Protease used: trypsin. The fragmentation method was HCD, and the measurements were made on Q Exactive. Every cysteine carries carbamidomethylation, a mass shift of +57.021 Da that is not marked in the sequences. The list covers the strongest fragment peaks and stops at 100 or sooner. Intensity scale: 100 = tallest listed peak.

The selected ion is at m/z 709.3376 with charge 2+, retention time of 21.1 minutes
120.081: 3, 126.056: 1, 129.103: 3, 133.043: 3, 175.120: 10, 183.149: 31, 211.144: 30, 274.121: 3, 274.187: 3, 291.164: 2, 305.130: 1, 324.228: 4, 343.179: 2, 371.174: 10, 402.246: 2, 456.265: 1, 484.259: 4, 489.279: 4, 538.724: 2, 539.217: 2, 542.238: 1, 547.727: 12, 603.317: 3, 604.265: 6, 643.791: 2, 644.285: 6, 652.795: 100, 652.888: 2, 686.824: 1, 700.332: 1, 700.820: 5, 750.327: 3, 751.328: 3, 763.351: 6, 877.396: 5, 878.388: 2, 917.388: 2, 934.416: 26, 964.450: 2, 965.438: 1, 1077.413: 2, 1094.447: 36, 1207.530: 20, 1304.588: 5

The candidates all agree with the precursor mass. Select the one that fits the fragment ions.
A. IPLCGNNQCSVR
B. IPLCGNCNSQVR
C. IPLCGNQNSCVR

Best fit: B

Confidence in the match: almost certain, 99%
Fragment annotation:
immonium C(cam) 133.043
y1 175.120
a2 183.149
b2 211.144
internal LC 274.121
y2 274.187
b3 324.228
internal PLC 371.174
y3 402.246
a4 456.265
b4 484.259
y4 489.279
y9-H2O^2+ 538.724
y9-NH3^2+ 539.217
internal PLCGN 542.238
y9^2+ 547.727
y5 603.317
y10^2+ 604.265
y11-H2O^2+ 643.791
y11-NH3^2+ 644.285
y11^2+ 652.795
prec-H2O^2+ 700.332
prec-NH3^2+ 700.820
y6 763.351
y7 877.396
y8-NH3 917.388
y8 934.416
y9-NH3 1077.413
y9 1094.447
y10 1207.530
y11 1304.588